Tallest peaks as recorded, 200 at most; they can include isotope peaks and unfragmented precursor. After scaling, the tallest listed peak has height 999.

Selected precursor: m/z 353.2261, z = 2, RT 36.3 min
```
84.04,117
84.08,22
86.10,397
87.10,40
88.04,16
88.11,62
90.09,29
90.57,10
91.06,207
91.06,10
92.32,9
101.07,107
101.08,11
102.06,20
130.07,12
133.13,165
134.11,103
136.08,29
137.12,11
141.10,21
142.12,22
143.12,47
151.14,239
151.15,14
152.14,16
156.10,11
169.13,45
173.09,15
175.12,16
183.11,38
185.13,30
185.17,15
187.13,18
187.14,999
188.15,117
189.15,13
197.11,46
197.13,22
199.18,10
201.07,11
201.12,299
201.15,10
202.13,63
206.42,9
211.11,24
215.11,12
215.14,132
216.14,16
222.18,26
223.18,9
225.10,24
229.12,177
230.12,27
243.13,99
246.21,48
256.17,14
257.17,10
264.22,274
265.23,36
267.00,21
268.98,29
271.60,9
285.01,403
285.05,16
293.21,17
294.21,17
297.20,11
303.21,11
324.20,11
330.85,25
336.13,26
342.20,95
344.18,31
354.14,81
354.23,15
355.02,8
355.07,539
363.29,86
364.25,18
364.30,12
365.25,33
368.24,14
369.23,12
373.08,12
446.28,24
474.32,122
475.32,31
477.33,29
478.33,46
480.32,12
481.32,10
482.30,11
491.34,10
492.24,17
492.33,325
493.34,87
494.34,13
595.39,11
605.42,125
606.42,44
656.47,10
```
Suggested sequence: DIIAAAK[Label:2H(4)] (about even, 55%) / DLLAAAK[Label:2H(4)] (less likely, 15%)
Precursor neutral mass: 704.438 Da
Peak annotations (first sequence): 86.10 -> imm. L/I, 87.10 -> imm. L/I M+1, 88.04 -> a1, 133.13 -> y1-H2O, 134.11 -> y1-NH3, 151.14 -> y1, 152.14 -> y1 M+1, 201.12 -> a2, 202.13 -> a2 M+1, 211.11 -> b2-H2O, 222.18 -> y2, 223.18 -> y2 M+1, 229.12 -> b2, 230.12 -> b2 M+1, 256.17 -> internal-IAA, 293.21 -> y3, 324.20 -> b3-H2O, 342.20 -> b3, 364.25 -> y4, 477.33 -> y5

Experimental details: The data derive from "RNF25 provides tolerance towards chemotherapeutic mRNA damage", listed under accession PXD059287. Taxon: Homo sapiens. The study asks how cells tolerate RNA damage caused by the chemotherapeutic nucleoside analogue azacytidine, and identifies RNF25 as a resistance factor and GCN1/GCN2 as mediators of the integrated stress response. Triple-SILAC-labelled HAP1 cells of different genotypes (control AAVS, RNF25, GCN1 or GCN2 knockout) were treated with cytidine or azacytidine for 4 hours. Labels were pooled, and ubiquitylome (diGly) and phosphoproteome enrichments were analysed. Protease: trypsin. Precursors were fragmented using HCD; instrument: Q Exactive Plus.